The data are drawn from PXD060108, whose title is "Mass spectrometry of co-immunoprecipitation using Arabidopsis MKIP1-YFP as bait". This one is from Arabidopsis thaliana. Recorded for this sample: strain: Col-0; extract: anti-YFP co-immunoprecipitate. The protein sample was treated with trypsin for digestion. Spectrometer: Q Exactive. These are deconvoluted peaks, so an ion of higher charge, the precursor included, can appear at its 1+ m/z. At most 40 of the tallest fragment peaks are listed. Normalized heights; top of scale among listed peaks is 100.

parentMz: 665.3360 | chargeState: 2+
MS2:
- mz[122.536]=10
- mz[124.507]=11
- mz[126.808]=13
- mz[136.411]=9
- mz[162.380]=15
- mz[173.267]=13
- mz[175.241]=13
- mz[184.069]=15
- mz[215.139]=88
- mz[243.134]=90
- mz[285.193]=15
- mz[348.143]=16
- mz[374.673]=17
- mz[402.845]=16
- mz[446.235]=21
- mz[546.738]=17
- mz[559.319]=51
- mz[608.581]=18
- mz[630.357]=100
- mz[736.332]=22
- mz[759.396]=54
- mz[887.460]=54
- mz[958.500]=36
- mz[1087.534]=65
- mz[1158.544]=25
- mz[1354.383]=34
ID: LEEAQEALGVDR
Assignment confidence: secure
Chemical formula: C55H92N16O22 | Theoretical neutral mass: 1328.6572 Da | Mass error: +0.2 ppm | Matched intensity: 67% | Cleavages seen: 7 of 11 | Precursor neutral mass: 1328.657 Da
Marked peaks: a2 (215.139), b2 (243.134), y4 (446.235), y5 (559.319), y6 (630.357), y7 (759.396), y8 (887.460), y9 (958.500), y10 (1087.534)